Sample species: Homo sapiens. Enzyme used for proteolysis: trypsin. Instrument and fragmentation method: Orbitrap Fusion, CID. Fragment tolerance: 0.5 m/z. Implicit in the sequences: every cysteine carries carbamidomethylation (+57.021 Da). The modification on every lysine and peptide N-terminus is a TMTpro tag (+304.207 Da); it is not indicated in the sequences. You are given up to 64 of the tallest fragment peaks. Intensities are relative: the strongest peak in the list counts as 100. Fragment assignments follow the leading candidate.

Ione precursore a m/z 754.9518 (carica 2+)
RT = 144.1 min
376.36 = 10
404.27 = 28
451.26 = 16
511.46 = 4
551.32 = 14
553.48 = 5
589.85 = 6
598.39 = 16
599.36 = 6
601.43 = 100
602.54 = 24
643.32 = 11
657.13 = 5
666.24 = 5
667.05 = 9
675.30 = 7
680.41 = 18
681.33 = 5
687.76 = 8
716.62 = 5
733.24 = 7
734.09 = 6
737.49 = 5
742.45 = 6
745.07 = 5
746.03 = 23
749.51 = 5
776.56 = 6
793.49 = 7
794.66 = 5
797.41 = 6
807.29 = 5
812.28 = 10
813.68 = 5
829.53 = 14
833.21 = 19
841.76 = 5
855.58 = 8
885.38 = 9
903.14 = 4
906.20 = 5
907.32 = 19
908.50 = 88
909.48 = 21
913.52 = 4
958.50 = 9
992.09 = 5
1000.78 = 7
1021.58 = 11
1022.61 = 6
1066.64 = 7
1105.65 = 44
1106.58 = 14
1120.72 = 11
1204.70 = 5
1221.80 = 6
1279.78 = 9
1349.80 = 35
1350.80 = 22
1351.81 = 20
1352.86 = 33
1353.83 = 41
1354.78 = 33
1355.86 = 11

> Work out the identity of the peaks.
601.43,y5
829.53,y7
958.50,y8
1105.65,y9
553.48,y9 2+
404.27,b1
551.32,b2
680.41,b3
793.49,b4
908.50,b5
1021.58,b6
1120.72,b7
1221.80,b8
1204.70,b8-NH3
376.36,a1
746.03,parent-H2O 2+
602.54,y5 13C
681.33,b3 13C
909.48,b5 13C
1022.61,b6 13C
1106.58,y9 13C

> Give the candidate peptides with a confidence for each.
VFELDLVTLR (firm, 99%)

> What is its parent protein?
Centromere protein F (CENPF, P49454), residues 2200 to 2209.

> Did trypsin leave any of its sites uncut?
Missed sites: 0.

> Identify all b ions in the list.
b1, b2, b3, b4, b5, b6, b7 and b8.